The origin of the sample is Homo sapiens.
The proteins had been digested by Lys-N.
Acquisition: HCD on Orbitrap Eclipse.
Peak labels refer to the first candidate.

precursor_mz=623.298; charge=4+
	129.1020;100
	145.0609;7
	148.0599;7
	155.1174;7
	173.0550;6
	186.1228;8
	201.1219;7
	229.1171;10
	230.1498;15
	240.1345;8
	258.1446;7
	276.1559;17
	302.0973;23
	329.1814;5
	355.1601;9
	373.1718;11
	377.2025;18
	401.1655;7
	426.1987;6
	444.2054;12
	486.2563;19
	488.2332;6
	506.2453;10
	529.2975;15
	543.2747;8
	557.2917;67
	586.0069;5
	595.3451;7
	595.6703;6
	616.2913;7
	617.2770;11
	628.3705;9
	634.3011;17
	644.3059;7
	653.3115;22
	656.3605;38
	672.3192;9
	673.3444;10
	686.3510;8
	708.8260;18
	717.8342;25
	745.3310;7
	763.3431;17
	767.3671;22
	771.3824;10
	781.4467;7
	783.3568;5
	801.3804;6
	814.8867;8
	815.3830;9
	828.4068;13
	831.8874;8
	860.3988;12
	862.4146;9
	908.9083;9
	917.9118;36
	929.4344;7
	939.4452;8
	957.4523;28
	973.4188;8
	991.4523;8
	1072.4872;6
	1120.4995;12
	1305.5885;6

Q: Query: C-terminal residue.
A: Glutamate, written E.

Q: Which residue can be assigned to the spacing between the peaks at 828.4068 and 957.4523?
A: The gap is 129.0455, which matches glutamate (E), residue mass 129.0426.

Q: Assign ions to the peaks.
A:
| m/z | ion |
|---|---|
| 148.06 | y1 |
| 276.16 | y2 |
| 377.20 | y3 |
| 506.25 | y4 |
| 634.30 | y5 |
| 763.34 | y6 |
| 862.41 | y7 |
| 991.45 | y8 |
| 1120.50 | y9 |
| 653.31 | y11^2 |
| 717.83 | y12^2 |
| 767.37 | y13^2 |
| 831.89 | y14^2 |
| 860.40 | y15^2 |
| 917.91 | y16^2 |
| 258.14 | b2 |
| 373.17 | b3 |
| 486.26 | b4 |
| 557.29 | b5 |
| 656.36 | b6 |
| 771.38 | b7 |
| 828.41 | b8 |
| 957.45 | b9 |
| 814.89 | b15^2 |
| 488.23 | y4-H2O |
| 616.29 | y5-H2O |
| 617.28 | y5-NH3 |
| 745.33 | y6-H2O |
| 644.31 | y11-H2O^2 |
| 708.83 | y12-H2O^2 |
| 908.91 | y16-H2O^2 |
| 240.13 | b2-H2O |
| 355.16 | b3-H2O |
| 939.45 | b9-H2O |
| 230.15 | a2 |
| 529.30 | a5 |
| 628.37 | a6 |
| 145.06 | int. N[+0.9840]G-CO |
| 173.06 | int. N[+0.9840]G |
| 186.12 | int. GK |
| 201.12 | int. DI-CO |
| 229.12 | int. DI |
| 302.10 | int. N[+0.9840]GE |
| 401.17 | int. VN[+0.9840]GE |
| 444.21 | int. EGKE |
| 815.38 | b15^2+i |

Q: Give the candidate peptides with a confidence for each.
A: KEDIAVN[+0.9840]GEVEGKEEVEQETKE (0.99)

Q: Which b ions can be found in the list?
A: b2, b3, b4, b5, b6, b7, b8, b9 and b15.

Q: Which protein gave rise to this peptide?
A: Neurofilament medium polypeptide (NEFM, P07197), residues 797 to 818.

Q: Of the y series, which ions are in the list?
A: y1, y2, y3, y4, y5, y6, y7, y8, y9, y11, y12, y13, y14, y15 and y16.

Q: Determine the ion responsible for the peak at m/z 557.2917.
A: The peak at m/z 557.2917 belongs to b5, i.e. the first 5 residues (KEDIA), charge 1+.